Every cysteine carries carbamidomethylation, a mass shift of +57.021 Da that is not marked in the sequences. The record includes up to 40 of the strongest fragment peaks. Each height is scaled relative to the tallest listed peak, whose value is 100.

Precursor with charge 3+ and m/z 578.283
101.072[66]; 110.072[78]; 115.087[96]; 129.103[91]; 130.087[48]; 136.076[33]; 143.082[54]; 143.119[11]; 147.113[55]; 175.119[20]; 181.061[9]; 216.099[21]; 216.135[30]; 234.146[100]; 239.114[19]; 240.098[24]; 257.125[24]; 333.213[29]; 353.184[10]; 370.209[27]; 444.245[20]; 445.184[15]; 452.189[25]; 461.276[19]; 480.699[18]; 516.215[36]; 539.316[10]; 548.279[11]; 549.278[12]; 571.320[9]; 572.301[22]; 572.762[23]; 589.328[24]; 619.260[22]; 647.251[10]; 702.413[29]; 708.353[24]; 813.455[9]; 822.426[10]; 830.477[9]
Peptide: AADDHHQQQLQQVSK (prob. 0.99)
Formula: C71H113N25O26 | Calculated monoisotopic mass: 1731.8289 Da | Matched intensity: 82% | Bonds covered: 9 of 14 | Species: Neurospora crassa | Neutral mass: 1731.827 Da
Fragment matches: 101.07 immonium Q | 110.07 immonium H | 115.09 a2 | 129.10 y1-H2O | 130.09 y1-NH3 | 143.08 b2 | 147.11 y1 | 216.14 y2-H2O | 234.15 y2 | 240.10 b3-H2O | 257.13 internal QQ | 333.21 y3 | 370.21 internal QQL | 444.25 y4-NH3 | 452.19 b8 2+ | 461.28 y4 | 516.22 b9 2+ | 571.32 y5-H2O | 572.30 y5-NH3 | 572.76 b10 2+ | 589.33 y5 | 619.26 a6 | 647.25 b6 | 702.41 y6 | 813.46 y7-NH3 | 830.48 y7

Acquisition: The biological material was derived from Neurospora crassa. Experimental condition: strain: FGSC 2489; genotype: wild type; medium: Vogel's salts, pre-grown on 2% sucrose; treatment: cellobiose; dose: 0.5%; time: 2 minute. The digesting enzyme was trypsin. Recorded on Q Exactive.